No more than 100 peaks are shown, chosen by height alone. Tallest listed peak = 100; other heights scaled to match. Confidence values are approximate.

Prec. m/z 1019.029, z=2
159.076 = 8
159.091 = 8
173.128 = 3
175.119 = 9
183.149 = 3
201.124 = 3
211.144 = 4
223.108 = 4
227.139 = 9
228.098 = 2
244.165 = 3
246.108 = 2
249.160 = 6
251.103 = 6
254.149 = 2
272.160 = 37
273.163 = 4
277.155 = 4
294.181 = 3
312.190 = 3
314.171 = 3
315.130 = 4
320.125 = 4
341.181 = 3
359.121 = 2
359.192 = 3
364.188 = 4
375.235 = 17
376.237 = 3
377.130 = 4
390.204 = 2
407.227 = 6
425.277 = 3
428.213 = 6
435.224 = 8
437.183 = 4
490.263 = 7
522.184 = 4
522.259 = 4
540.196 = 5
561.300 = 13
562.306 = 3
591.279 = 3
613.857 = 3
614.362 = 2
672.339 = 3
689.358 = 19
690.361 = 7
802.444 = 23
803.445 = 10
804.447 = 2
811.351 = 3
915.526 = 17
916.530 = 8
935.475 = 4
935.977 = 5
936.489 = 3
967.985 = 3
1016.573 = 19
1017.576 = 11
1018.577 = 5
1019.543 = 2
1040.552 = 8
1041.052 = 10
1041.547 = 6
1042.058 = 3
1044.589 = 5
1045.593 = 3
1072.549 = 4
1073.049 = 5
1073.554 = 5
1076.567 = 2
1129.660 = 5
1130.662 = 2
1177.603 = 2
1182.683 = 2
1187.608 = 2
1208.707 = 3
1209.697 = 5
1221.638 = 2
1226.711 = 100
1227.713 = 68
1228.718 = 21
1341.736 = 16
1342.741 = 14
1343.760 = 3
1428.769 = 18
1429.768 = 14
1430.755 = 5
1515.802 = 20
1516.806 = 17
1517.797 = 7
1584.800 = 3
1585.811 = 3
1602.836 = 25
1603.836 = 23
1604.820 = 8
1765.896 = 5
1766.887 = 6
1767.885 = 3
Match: SALYSSSDPLTLLQADTVR (confidence 0.99)
Mods: none; Elemental formula: C88H145N23O32; Theoretical neutral mass: 2036.0426 Da; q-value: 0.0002; Observed mass: 2036.043 Da
Labelled peaks: b_2 = 159.076; TV-28 internal = 173.128; y_1 = 175.119; PL-28 internal = 183.149; TV internal = 201.124; PL internal = 211.144; YS-28 internal = 223.108; a_3 = 244.165; LY-28 internal = 249.160; YS internal = 251.103; b_3-18 = 254.149; b_3 = 272.160; b_3 M+1 = 273.163; LY internal = 277.155; PLT-18 internal = 294.181; PLT internal = 312.190; QAD internal = 315.130; LYS internal = 364.188; y_3 = 375.235; y_3 M+1 = 376.237; SSSD internal = 377.130; a_4 = 407.227; PLTL internal = 425.277; LQAD internal = 428.213; b_4 = 435.224; y_4 = 490.263; b_5 = 522.259; y_5 = 561.300; y_5 M+1 = 562.306; b_6-18 = 591.279; y_11(2+) = 613.857; y_11(2+) M+1 = 614.362; y_6 = 689.358; y_6 M+1 = 690.361; y_7 = 802.444; y_7 M+1 = 803.445; y_7 M+2 = 804.447; b_8 = 811.351; y_8 = 915.526; y_8 M+1 = 916.530; y_9 = 1016.573; y_9 M+1 = 1017.576; y_9 M+2 = 1018.577; y_10 = 1129.660; y_10 M+1 = 1130.662; y_11-18 = 1208.707; y_11 = 1226.711; y_11 M+1 = 1227.713; y_11 M+2 = 1228.718; y_12 = 1341.736; y_12 M+1 = 1342.741; y_13 = 1428.769; y_13 M+1 = 1429.768; y_14 = 1515.802; y_14 M+1 = 1516.806; y_14 M+2 = 1517.797; y_15 = 1602.836; y_15 M+1 = 1603.836; y_16 = 1765.896; y_16 M+1 = 1766.887; y_16 M+2 = 1767.885

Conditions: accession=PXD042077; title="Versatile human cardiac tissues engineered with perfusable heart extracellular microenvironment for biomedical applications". Source species: Sus scrofa domesticus. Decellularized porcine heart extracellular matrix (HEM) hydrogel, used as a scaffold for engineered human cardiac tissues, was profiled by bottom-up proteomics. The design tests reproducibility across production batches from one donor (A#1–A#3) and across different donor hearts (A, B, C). Conditions of this sample: material: decellularized heart extracellular matrix hydrogel. The sample was digested using trypsin. Peptides were fragmented with HCD and the spectra were recorded on Q Exactive HF.